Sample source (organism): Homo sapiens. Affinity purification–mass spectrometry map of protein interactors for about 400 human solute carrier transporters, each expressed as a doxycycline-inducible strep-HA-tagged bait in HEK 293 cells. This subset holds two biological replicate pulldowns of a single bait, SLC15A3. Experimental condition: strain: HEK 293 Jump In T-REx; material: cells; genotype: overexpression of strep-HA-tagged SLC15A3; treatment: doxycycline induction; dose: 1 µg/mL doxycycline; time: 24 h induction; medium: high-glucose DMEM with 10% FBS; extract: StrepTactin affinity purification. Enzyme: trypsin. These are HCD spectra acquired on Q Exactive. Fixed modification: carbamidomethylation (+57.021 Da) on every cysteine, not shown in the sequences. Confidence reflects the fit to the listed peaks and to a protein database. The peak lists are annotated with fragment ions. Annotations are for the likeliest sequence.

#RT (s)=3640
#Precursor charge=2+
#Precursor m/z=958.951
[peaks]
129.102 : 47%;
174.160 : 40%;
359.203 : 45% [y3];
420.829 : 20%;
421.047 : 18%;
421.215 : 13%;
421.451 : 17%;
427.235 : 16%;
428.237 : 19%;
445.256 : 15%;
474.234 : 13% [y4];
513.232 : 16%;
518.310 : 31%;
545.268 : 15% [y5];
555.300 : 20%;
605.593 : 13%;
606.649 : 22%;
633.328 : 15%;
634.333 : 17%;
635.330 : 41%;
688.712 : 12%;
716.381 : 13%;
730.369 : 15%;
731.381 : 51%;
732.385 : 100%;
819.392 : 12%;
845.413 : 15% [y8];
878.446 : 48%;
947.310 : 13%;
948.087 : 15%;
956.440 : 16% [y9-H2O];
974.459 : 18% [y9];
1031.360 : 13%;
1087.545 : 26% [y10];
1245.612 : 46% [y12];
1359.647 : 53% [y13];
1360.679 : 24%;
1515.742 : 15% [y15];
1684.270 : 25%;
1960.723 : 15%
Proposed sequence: GTENGVNGTLT(+27.99)SNVADSPR
Confidence: probable
Runners-up: -
Bonds covered: 9 of 18 | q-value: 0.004 | Organism: Homo sapiens | Order taken from the database: G1-N4, G5-V6, G8-T9, S12-V14, S17-R19